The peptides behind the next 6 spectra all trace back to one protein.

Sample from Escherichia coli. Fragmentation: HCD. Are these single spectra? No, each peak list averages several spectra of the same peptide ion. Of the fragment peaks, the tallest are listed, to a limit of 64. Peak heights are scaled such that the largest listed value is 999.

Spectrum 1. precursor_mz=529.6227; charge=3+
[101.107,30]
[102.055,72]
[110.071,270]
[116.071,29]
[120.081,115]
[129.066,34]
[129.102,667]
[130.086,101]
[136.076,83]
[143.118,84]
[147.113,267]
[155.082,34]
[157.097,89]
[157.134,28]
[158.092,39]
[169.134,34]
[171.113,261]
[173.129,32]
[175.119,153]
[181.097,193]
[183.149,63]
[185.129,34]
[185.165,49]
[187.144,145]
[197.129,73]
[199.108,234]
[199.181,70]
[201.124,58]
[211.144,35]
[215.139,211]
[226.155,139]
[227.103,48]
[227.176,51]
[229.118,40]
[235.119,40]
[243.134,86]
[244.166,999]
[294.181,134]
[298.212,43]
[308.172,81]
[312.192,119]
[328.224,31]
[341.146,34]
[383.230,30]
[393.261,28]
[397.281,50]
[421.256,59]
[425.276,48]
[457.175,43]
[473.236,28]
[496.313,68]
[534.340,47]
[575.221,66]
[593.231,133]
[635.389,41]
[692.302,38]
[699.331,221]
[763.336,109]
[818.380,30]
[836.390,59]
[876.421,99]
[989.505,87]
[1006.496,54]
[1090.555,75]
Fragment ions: 101.107 is immonium K, 102.055 is immonium E, 110.071 is immonium H, 129.102 is a2, 130.086 is y1-NH3, 143.118 is int AV-CO, 147.113 is y1, 157.097 is b2, 157.134 is int IA-CO, 169.134 is int VP-CO, 171.113 is int AV, 181.097 is int PT-H2O, 185.129 is int IA, 187.144 is int TL-CO, 197.129 is int VP, 199.108 is int PT, 199.181 is int LI-CO, 215.139 is int TL, 226.155 is a3, 227.103 is int PE, 227.176 is int LI, 235.119 is int HP, 244.166 is y2, 294.181 is int PTL-H2O, 298.212 is int LIA, 308.172 is int AVH, 312.192 is int PTL, 328.224 is int TLI, 341.146 is int PEN, 397.281 is int LIAV, 421.256 is int IAVH, 425.276 is int PTLI, 473.236 is y4, 496.313 is int PTLIA, 699.331 is y6, 818.380 is y7-H2O, 836.390 is y7, 1006.496 is y9
Best candidate: GVPTLIAVHPENDPK, near certain, 99%

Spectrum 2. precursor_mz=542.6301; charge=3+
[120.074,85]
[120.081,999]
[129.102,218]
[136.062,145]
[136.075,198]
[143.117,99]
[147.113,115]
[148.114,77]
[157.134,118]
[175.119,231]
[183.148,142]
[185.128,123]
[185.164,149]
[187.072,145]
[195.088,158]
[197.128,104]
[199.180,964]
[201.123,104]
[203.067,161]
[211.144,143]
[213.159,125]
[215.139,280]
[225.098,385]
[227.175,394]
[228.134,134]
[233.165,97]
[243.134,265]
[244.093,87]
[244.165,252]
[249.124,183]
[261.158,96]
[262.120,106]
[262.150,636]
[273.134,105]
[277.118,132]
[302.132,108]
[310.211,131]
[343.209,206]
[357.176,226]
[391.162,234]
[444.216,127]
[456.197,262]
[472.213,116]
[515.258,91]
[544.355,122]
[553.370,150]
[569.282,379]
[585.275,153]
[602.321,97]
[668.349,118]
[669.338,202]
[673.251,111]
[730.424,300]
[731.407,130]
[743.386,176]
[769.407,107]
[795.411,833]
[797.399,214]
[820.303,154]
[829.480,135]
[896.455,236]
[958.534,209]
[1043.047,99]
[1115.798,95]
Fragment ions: 120.081 is immonium F, 129.102 is y1-H2O, 147.113 is y1, 195.088 is b2, 456.197 is b4, 544.355 is y4, 569.282 is b5, 668.349 is b6, 730.424 is y6, 769.407 is a7, 797.399 is b7, 829.480 is y7, 896.455 is b8, 958.534 is y8
Best candidate: HGFNIVEVGEQIRK, near certain, 99%

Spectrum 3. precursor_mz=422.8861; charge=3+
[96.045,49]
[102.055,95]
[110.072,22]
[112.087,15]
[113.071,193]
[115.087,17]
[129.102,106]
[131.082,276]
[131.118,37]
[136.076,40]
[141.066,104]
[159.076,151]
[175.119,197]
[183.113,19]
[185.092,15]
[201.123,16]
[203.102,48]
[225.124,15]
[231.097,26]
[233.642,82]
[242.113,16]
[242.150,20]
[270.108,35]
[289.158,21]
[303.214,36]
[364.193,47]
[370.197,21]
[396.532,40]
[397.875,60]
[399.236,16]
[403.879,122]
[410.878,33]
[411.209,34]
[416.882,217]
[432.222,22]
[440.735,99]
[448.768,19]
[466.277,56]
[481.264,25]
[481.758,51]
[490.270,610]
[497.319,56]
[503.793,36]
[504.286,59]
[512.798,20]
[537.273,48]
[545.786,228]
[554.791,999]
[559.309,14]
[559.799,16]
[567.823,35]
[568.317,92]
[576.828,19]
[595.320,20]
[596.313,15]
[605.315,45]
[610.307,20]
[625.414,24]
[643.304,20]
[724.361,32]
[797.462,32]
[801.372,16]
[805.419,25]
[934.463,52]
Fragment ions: 102.055 is immonium E, 112.087 is immonium R-NH3, 131.082 is a2, 136.076 is immonium Y, 141.066 is b2-H2O, 159.076 is b2, 175.119 is y1, 203.102 is int TE-CO, 231.097 is int TE, 233.642 is y3++, 270.108 is b3-H2O, 289.158 is y4-H2O++, 303.214 is y2, 370.197 is y8+++, 403.879 is y9+++, 416.882 is parent-H2O+++, 432.222 is y6-NH3++, 440.735 is y6++, 466.277 is y3, 481.264 is y7-H2O++, 481.758 is y7-NH3++, 490.270 is y7++, 545.786 is y8-H2O++, 554.791 is y8++, 595.320 is y4, 596.313 is y9-H2O++, 605.315 is y9++, 724.361 is y5, 801.372 is b7
Best candidate: GTEVREEYKR, near certain, 99%

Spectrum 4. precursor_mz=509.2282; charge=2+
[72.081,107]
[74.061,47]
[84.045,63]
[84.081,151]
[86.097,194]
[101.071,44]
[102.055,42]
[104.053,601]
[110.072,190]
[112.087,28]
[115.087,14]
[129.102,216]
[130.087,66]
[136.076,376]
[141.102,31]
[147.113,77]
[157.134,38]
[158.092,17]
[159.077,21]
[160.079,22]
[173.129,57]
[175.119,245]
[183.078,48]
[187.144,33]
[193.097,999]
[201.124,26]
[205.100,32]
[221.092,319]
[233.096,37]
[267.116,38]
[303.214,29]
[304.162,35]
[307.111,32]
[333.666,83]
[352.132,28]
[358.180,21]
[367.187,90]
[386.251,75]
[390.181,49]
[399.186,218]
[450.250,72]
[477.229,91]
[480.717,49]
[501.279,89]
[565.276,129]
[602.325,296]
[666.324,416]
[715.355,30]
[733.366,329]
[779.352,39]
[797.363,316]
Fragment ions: 74.061 is immonium T, 84.081 is immonium K-NH3, 104.053 is immonium M, 112.087 is immonium R-NH3, 136.076 is immonium Y, 158.092 is y1-NH3, 175.119 is y1, 193.097 is a2, 205.100 is int MT-CO, 221.092 is b2, 233.096 is int MT, 303.214 is y2, 333.666 is y5++, 352.132 is b3, 367.187 is y6-CH4SO++, 386.251 is y3-CH4SO, 390.181 is y6-H2O++, 399.186 is y6++, 450.250 is y3, 477.229 is parent-CH4SO++, 480.717 is y7++, 501.279 is y4-CH4SO, 565.276 is y4, 602.325 is y5-CH4SO, 666.324 is y5, 733.366 is y6-CH4SO, 779.352 is y6-H2O, 797.363 is y6
Best candidate: GYMTDM[Oxidation]KR, near certain, 99%

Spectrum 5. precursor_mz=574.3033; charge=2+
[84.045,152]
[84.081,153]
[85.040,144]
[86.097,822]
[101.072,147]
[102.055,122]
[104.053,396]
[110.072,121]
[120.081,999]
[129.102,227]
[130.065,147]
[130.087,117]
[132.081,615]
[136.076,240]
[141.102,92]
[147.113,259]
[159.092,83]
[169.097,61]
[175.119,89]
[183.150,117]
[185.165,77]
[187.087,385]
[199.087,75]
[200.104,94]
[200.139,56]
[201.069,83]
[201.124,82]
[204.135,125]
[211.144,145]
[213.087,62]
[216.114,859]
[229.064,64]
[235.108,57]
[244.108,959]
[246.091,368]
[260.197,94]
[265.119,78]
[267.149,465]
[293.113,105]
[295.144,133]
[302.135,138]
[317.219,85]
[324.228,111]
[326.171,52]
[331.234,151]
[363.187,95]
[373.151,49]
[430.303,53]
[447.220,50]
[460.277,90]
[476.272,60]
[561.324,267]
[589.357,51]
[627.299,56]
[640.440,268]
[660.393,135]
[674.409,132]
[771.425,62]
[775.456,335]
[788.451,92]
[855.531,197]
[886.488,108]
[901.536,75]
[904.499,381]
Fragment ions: 84.045 is immonium E-H2O, 84.081 is immonium K-NH3, 86.097 is immonium L/I, 102.055 is immonium E, 129.102 is y1-H2O, 130.087 is y1-NH3, 147.113 is y1, 159.092 is immonium W, 216.114 is a2, 244.108 is b2, 260.197 is y2, 302.135 is int TEA, 331.234 is y3, 373.151 is b3, 460.277 is y4, 561.324 is y5, 674.409 is y6, 775.456 is y7, 886.488 is y8-H2O, 904.499 is y8
Best candidate: GWETITEALK, near certain, 99%

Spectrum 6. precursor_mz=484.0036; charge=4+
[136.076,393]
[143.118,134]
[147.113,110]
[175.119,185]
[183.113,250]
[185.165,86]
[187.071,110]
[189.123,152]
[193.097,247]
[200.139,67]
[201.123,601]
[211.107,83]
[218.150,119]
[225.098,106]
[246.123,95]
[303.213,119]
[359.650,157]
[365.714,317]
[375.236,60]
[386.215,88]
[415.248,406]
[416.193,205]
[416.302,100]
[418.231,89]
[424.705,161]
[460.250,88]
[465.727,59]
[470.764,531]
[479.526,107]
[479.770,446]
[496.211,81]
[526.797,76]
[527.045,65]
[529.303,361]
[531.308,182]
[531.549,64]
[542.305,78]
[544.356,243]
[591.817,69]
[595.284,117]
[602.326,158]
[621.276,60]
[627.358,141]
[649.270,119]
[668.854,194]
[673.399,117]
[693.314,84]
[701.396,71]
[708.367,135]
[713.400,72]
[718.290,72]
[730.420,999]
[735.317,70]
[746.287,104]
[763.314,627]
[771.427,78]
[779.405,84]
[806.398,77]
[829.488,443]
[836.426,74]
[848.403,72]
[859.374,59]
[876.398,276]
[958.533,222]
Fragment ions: 136.076 is immonium Y, 147.113 is y1, 187.071 is int GE, 193.097 is a2, 200.139 is y3-NH3++, 225.098 is int SH, 303.213 is y2, 365.714 is y6++, 415.248 is y7++, 470.764 is y8-H2O++, 479.770 is y8++, 529.303 is y9++, 544.356 is y4, 621.276 is a6, 649.270 is b6, 673.399 is y5, 713.400 is y6-NH3, 730.420 is y6, 735.317 is a7, 746.287 is b7-NH3, 763.314 is b7, 829.488 is y7, 848.403 is a8, 859.374 is b8-NH3, 876.398 is b8, 958.533 is y8
Best candidate: GYSHGFNIVEVGEQIRK, near certain, 99%

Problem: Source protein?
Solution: Ketol-acid reductoisomerase (NADP(+)) (ilvC, P05793).

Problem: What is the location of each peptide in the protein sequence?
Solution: GYSHGFNIVEVGEQIRK (129-145), HGFNIVEVGEQIRK (132-145), GTEVREEYKR (158-167), GVPTLIAVHPENDPK (170-184), GWETITEALK (257-266), GYMTDMKR (479-486).

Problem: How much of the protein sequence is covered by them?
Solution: They cover 12% of the protein, 60 of its 491 residues.